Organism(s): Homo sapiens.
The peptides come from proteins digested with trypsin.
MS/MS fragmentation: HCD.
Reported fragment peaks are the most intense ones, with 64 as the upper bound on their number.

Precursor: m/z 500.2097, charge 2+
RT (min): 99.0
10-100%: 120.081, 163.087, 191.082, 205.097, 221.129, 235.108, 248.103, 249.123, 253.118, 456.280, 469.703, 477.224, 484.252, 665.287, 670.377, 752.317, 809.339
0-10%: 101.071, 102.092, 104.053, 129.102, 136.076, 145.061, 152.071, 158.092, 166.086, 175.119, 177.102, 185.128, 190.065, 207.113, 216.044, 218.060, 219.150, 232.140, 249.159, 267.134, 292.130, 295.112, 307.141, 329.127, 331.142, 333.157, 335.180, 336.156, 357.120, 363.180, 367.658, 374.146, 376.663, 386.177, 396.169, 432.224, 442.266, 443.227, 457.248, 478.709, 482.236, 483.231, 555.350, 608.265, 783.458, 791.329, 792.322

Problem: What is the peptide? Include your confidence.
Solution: (carb)-FGSGMNMGR
P(correct): 99%

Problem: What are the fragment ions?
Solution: 120.081: imm F | 809.339: y8 | 163.087: a1 | 665.287: y6 | 752.317: y7 | 191.082: b1 | 477.224: y4 | 248.103: b2 | 608.265: y5 | 232.140: y2 | 175.119: y1 | 791.329: y8-H2O | 363.180: y3 | 396.169: y8-H2O²⁺ | 104.053: imm M | 158.092: y1-NH3 | 367.658: y7-H2O²⁺ | 374.146: b4-H2O | 307.141: a3 | 376.663: y7²⁺ | 145.061: internal GS